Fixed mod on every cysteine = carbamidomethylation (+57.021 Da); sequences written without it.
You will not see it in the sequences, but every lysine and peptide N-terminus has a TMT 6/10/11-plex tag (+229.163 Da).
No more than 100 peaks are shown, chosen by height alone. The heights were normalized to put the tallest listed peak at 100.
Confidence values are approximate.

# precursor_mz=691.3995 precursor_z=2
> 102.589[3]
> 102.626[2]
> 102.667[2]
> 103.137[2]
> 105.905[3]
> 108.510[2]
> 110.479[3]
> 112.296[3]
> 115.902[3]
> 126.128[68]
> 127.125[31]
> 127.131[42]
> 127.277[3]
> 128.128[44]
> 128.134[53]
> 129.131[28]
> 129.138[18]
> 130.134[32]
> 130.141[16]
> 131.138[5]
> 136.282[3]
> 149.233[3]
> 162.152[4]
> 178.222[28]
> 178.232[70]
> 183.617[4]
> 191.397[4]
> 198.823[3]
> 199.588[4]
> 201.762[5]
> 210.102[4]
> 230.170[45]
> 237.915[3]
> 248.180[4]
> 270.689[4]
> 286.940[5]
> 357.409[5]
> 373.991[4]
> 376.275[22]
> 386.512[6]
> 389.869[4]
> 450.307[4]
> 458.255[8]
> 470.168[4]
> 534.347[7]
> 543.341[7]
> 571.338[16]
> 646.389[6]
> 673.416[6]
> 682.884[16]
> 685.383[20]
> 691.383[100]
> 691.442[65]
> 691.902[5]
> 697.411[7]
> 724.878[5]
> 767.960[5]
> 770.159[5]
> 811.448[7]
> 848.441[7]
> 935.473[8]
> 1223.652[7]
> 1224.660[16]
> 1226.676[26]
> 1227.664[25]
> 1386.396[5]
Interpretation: GGNLNYSAK
Confidence: probable, 90%
Alternatives: n/a
Mods: only the fixed ones
Intensity explained: 51%
Bonds covered: 6 of 8
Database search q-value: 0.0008
Precursor neutral mass: 1380.784 Da
Order taken from the database: G1-N3
Peak labels: 126.128 tag reporter, 127.125 tag reporter, 127.131 tag reporter, 128.128 tag reporter, 128.134 tag reporter, 129.131 tag reporter, 129.138 tag reporter, 130.134 tag reporter, 130.141 tag reporter, 131.138 tag reporter, 230.170 cleaved tag, 376.275 y(1), 458.255 b(3), 534.347 y(3), 543.341 a(4), 571.338 b(4), 682.884 prec-NH3^2+, 685.383 b(5), 697.411 y(4), 811.448 y(5), 848.441 b(6), 935.473 b(7)

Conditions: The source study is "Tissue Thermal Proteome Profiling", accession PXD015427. Sample: Rattus norvegicus. Protease: trypsin. Note that the data were acquired on Q Exactive with HCD fragmentation.